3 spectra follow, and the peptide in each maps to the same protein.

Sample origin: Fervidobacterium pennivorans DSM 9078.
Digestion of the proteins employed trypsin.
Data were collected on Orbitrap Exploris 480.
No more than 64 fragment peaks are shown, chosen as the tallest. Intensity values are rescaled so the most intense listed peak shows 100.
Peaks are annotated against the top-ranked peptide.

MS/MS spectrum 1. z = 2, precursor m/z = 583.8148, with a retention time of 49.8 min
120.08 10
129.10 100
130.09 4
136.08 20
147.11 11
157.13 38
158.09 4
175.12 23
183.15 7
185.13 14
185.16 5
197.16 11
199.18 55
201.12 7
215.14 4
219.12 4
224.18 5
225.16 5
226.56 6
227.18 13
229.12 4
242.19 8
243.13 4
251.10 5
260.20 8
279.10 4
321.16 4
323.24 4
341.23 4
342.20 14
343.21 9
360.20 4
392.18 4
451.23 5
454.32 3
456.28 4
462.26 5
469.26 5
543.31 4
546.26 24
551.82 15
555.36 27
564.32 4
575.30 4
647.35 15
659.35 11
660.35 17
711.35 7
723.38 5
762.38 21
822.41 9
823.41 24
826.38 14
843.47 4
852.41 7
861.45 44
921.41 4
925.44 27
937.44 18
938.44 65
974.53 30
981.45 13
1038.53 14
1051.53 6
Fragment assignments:
m/z 120.08: imm(F)
m/z 158.09: y(1)-NH3
m/z 175.12: y(1)
m/z 224.18: b(2)-H2O
m/z 225.16: b(2)-NH3
m/z 242.19: b(2)
m/z 323.24: b(3)-H2O
m/z 451.23: y(3)
m/z 456.28: b(4)
m/z 551.82: precursor-CH4SO^2+
m/z 564.32: y(4)
m/z 575.30: precursor-NH3^2+
m/z 647.35: y(5)-CH4SO
m/z 711.35: y(5)
m/z 762.38: y(6)-CH4SO
m/z 826.38: y(6)
m/z 861.45: y(7)-CH4SO
m/z 925.44: y(7)
m/z 974.53: y(8)-CH4SO
m/z 1038.53: y(8)
Proposed peptide: KLVDM[+15.9949]IFER, probability 99%
Likely co-fragmented peptide: LIDYIGENAR, charge 2, m/z 582.31; its peaks: b(2) 227.18, b(3) 342.20, y(3) 360.20, y(5) 546.26, y(6) 659.35, y(7) 822.41, y(8) 937.44

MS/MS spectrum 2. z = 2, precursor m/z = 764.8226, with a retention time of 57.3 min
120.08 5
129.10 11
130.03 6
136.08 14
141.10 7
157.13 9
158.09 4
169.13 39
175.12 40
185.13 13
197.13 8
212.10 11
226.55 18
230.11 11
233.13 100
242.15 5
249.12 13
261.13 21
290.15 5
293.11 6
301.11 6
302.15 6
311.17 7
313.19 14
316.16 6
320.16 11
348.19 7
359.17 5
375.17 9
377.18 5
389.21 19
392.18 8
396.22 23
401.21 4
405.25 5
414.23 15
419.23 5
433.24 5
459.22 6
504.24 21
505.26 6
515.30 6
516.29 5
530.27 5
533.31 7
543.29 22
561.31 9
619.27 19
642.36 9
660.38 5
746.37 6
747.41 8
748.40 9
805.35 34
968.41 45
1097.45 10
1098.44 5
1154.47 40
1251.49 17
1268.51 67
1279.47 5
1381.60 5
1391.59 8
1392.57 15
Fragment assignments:
m/z 136.08: imm(Y)
m/z 158.09: y(1)-NH3
m/z 175.12: y(1)
m/z 197.13: b(2)-CH4SO
m/z 233.13: a(2)
m/z 261.13: b(2)
m/z 290.15: y(2)
m/z 293.11: int EY
m/z 301.11: int NGE
m/z 311.17: b(3)-CH4SO
m/z 375.17: b(3)
m/z 389.21: y(3)
m/z 504.24: y(4)
m/z 619.27: y(5)
m/z 805.35: y(6)
m/z 968.41: y(7)
m/z 1097.45: y(8)
m/z 1154.47: y(9)
m/z 1251.49: y(10)-NH3
m/z 1268.51: y(10)
m/z 1381.60: y(11)
Proposed peptide: M[+15.9949]INGEYWDDVDR, probability 99%

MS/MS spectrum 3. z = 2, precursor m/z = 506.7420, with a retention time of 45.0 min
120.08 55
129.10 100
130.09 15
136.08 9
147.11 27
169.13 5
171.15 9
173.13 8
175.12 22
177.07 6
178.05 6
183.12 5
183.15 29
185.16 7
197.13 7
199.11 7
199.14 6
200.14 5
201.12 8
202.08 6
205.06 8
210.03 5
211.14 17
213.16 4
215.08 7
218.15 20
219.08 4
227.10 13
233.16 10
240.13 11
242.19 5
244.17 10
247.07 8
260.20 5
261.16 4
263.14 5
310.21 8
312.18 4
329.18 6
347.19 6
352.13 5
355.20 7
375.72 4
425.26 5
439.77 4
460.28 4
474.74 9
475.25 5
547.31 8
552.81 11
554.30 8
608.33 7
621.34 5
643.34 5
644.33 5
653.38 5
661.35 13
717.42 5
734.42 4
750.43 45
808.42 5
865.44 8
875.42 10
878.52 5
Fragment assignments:
m/z 120.08: imm(F)
m/z 129.10: y(1)-H2O
m/z 130.09: y(1)-NH3
m/z 147.11: y(1)
m/z 177.07: a(2)
m/z 200.14: y(2)-H2O
m/z 201.12: y(2)-NH3
m/z 205.06: b(2)
m/z 218.15: y(2)
m/z 329.18: y(3)-H2O
m/z 347.19: y(3)
m/z 352.13: b(3)
m/z 460.28: y(4)
m/z 474.74: precursor-CH4SO^2+
m/z 547.31: y(5)
m/z 643.34: y(6)-H2O
m/z 644.33: y(6)-NH3
m/z 661.35: y(6)
m/z 808.42: y(7)
m/z 865.44: y(8)
Proposed peptide: M[+15.9949]GFNSLEAK, probability 99%

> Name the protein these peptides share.
D-ornithine 4,5-aminomutase S subunit (Ferpe_1993, H9UEU8).

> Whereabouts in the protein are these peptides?
MGFNSLEAK (58-66), KLVDMIFER (67-75), MINGEYWDDVDR (104-115).

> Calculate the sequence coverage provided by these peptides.
The peptides cover 30 of the 124 residues, i.e. 24%.